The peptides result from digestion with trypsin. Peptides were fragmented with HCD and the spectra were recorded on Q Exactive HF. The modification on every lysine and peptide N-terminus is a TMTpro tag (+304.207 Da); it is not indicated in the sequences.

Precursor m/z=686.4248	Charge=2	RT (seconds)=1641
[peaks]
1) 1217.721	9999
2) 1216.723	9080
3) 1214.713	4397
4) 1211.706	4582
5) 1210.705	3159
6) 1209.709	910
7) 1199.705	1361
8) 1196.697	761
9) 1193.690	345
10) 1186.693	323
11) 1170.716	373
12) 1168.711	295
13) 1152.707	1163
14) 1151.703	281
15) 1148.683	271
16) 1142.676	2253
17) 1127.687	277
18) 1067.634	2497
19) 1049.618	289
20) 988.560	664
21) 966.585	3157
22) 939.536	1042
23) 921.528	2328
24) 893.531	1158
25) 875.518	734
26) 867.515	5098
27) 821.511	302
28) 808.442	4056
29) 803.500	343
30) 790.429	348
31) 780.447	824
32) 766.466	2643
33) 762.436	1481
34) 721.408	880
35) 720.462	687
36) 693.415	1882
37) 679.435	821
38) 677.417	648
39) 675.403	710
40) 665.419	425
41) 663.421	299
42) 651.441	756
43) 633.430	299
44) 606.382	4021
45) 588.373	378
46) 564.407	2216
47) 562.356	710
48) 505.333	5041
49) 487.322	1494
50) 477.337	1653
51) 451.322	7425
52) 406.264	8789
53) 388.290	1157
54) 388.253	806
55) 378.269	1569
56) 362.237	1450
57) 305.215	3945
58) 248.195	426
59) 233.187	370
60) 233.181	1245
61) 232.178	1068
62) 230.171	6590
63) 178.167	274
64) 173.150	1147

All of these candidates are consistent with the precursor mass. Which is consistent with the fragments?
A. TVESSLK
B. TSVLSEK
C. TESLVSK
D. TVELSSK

Pick A, TVESSLK. Matched fragment ions of the b and y series: 10 for A, 4 for B, 4 for C and 6 for D.

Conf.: 0.95
Fragment annotation: tag ion 305.215, a1+ 378.269, b1+ 406.264, y1+ 451.322, a2+ 477.337, b2-H2O+ 487.322, b2+ 505.333, y2+ 564.407, a3+ 606.382, y3-H2O+ 633.430, y3+ 651.441, parent-H2O++ 677.417, a4+ 693.415, y4-H2O+ 720.462, b4+ 721.408, a5+ 780.447, b5-H2O+ 790.429, b5+ 808.442, y5+ 867.515, a6+ 893.531, b6+ 921.528, y6+ 966.585